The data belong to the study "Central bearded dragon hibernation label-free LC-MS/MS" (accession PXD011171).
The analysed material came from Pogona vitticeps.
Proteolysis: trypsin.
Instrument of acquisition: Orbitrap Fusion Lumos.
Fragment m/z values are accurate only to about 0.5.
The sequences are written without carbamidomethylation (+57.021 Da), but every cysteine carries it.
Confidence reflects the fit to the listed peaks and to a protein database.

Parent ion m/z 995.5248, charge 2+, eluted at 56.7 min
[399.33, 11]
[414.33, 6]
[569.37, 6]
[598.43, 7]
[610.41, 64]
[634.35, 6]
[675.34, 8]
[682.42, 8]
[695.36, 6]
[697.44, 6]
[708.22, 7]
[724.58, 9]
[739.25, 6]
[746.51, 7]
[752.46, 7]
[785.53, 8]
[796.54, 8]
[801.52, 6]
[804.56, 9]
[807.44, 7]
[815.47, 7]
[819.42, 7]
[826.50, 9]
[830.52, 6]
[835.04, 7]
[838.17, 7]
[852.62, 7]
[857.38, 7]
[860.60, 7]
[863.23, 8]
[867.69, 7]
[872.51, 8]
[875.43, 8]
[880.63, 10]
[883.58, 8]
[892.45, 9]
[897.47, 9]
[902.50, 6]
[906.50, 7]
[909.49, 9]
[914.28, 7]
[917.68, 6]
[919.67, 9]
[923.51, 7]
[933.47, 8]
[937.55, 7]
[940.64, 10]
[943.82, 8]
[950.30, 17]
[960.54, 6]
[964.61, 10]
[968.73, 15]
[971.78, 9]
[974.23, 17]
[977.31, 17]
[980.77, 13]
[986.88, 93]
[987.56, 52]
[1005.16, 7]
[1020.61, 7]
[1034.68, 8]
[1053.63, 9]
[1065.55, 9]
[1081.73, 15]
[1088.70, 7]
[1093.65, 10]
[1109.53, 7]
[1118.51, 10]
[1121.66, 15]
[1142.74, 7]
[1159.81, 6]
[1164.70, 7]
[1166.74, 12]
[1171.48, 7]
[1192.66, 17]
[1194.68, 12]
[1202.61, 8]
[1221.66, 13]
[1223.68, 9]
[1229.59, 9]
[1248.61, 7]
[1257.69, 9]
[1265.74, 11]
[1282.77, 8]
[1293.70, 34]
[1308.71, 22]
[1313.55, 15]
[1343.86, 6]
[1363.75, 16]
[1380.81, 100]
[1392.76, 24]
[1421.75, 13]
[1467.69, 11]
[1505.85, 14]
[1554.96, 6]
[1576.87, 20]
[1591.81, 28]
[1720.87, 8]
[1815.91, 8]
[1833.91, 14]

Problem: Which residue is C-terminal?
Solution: It is arginine (R).

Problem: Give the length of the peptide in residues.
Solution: Residues: 19.

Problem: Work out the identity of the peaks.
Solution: 610.41 (y5), 909.49 (y8), 1093.65 (y10), 1164.70 (y11), 1221.66 (y12), 1308.71 (y13), 1421.75 (y14), 1591.81 (y16), 1720.87 (y17), 1833.91 (y18), 917.68 (y18++), 399.33 (b3), 569.37 (b5), 682.42 (b6), 826.50 (b8), 897.47 (b9), 968.73 (b10), 1081.73 (b11), 1194.68 (b12), 1265.74 (b13), 1380.81 (b14), 1554.96 (b16), 708.22 (y6-NH3), 892.45 (y8-NH3), 752.46 (b7-NH3), 880.63 (b9-NH3), 1363.75 (b14-NH3), 940.64 (a10), 1166.74 (a12), 796.54 (y16++ or y7), 986.88 (prec-H2O++)

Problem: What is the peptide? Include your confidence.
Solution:
1) RLEGIISGAALLADSSCTR - firm

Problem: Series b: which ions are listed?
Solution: b3, b5, b6, b8, b9, b10, b11, b12, b13, b14 and b16.